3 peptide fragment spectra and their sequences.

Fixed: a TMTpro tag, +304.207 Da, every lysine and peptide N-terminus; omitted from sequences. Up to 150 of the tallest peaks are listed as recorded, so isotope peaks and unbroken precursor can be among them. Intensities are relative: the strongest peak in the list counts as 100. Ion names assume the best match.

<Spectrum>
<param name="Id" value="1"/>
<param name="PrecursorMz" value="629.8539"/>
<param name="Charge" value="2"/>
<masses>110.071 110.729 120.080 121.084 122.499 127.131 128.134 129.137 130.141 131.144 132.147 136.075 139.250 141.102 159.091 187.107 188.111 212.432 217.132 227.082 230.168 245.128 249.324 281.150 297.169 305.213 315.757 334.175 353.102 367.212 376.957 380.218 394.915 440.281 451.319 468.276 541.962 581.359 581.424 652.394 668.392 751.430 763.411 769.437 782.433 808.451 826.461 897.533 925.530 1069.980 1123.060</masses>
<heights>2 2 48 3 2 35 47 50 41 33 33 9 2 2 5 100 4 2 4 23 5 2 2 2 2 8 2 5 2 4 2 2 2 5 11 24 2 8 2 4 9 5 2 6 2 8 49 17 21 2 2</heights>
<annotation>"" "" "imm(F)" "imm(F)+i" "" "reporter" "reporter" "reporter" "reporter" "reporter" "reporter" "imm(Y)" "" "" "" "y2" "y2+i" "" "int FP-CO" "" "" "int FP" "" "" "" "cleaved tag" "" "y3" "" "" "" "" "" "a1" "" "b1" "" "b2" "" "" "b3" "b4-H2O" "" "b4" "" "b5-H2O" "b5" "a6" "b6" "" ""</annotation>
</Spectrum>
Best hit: YLSTGVFPA (very strong, 99%)

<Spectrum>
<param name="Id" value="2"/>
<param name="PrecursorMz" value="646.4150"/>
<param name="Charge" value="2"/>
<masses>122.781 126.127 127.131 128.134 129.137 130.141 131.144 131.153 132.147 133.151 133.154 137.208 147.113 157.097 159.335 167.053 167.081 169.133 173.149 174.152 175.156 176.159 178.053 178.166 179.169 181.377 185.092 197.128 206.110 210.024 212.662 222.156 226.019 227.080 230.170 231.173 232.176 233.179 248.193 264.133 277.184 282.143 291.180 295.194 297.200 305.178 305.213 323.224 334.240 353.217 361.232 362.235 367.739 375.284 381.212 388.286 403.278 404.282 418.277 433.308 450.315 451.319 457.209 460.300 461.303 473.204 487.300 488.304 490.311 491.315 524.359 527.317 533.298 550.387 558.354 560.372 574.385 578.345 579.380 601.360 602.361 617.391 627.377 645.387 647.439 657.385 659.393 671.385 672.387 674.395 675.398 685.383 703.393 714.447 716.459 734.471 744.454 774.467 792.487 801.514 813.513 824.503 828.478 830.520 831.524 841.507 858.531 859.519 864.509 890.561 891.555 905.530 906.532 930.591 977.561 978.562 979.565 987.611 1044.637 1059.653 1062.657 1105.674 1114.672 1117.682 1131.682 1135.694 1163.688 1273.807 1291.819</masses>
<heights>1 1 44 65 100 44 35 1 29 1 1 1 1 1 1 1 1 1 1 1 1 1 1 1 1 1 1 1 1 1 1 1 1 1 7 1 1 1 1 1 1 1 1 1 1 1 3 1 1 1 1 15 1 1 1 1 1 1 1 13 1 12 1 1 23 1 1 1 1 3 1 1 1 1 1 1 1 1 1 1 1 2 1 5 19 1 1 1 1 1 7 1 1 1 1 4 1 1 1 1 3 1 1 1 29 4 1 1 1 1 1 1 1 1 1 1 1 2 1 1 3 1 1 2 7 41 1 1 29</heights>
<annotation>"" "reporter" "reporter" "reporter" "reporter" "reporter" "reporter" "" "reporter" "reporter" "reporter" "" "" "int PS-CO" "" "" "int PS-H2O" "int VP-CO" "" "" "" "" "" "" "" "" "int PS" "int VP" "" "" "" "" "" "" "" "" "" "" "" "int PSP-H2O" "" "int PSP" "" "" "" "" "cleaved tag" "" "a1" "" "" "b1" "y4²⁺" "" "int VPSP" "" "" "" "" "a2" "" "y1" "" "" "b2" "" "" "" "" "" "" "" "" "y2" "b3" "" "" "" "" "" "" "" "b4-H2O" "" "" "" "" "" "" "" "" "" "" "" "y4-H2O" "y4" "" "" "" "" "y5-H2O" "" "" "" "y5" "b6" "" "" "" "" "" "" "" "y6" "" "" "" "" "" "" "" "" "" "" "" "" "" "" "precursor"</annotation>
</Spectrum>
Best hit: GVPSPVK (strong, 95%)

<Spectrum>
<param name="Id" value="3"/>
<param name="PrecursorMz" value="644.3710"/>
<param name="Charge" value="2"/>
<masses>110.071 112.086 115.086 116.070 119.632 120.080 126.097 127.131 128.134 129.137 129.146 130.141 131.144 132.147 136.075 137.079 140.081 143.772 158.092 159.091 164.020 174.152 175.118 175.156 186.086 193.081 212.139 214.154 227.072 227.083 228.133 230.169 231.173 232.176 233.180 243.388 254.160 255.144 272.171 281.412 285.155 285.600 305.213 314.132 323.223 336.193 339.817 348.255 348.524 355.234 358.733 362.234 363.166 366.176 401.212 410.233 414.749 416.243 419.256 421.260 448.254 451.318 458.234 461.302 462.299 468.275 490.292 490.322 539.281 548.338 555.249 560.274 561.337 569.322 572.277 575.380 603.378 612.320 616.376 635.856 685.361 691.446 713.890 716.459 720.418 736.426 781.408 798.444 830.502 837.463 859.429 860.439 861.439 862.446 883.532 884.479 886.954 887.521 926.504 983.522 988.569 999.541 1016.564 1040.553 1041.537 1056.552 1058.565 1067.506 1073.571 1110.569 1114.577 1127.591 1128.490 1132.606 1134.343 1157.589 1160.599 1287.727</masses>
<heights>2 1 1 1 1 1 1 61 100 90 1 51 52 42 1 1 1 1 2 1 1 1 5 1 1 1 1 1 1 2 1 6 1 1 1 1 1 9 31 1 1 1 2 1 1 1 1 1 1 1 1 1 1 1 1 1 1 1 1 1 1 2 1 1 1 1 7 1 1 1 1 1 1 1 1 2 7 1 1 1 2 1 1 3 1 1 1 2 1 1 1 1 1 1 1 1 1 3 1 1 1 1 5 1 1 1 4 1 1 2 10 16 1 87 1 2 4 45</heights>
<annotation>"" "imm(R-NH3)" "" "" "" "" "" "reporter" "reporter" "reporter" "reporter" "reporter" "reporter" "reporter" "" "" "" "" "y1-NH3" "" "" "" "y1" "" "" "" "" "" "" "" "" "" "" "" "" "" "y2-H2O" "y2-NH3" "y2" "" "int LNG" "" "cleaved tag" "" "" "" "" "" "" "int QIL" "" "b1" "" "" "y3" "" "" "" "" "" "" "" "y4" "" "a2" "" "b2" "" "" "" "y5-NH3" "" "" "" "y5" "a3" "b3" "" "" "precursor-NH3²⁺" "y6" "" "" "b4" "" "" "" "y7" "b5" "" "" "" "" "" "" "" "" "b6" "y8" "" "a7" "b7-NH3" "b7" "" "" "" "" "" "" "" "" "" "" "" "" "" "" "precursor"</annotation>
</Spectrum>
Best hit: GQILNGEPR (very strong, 99%)

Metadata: Photo-proximity labeling with antibody-conjugated flavin photocatalysts was used in live primary rat neurons to biotinylate and recover proteins near the GluA1 subunit of AMPA receptors. Enriched proteins were quantified by TMT multiplexed proteomics to find interactors, leading to a calcium sensor involved in homeostatic plasticity. The sample: organism: Rattus norvegicus; material: primary neurons. The protein sample was treated with trypsin for digestion. MS used: Orbitrap Exploris 480. The peak lists were processed by MaxQuant, which moves fragments of known charge to their 1+ m/z.